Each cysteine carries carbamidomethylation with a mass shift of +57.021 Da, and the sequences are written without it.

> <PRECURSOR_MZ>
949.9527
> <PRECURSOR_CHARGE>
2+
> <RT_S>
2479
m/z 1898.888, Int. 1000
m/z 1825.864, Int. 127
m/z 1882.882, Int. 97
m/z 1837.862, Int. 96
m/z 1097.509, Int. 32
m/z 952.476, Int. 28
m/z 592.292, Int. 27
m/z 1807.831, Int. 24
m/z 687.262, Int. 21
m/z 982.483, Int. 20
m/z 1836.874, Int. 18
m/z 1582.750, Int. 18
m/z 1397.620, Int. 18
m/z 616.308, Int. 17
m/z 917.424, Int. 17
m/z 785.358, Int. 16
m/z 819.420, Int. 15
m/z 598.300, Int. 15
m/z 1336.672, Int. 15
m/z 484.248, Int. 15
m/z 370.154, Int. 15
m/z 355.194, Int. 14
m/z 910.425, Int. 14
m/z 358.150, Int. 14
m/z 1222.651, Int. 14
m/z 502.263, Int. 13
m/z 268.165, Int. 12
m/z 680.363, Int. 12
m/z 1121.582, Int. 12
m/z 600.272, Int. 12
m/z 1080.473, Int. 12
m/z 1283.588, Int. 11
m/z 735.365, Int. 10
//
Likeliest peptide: PVASFNWDYNINETTK (probable, 90%)
Modifications: none
Elemental formula: C86H123N21O28
Monoisotopic mass: 1897.8846 Da
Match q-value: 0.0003
Source protein: TonB-dependent Receptor Plug Domain (SAMN05444388_10978, A0A1M5S0F2)
Protein's organism: Flavobacterium johnsoniae
Precursor neutral mass: 1897.891 Da
Order not fixed by the main ion series: P1-A3, N10-I11, N12-K16
Matched peaks:
y5 592.292
y7 819.420
y8 982.483
y9 1097.509
y10 1283.588
y11 1397.620
b3 268.165
b4 355.194
b5 502.263
b6 616.308
b9 1080.473
b6-H2O 598.300
b7-NH3 785.358
precursor 1898.888

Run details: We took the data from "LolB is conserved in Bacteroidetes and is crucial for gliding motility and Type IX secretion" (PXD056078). The sample was taken from Flavobacterium johnsoniae. Proteolysis was carried out with trypsin. The spectra were recorded on timsTOF Pro.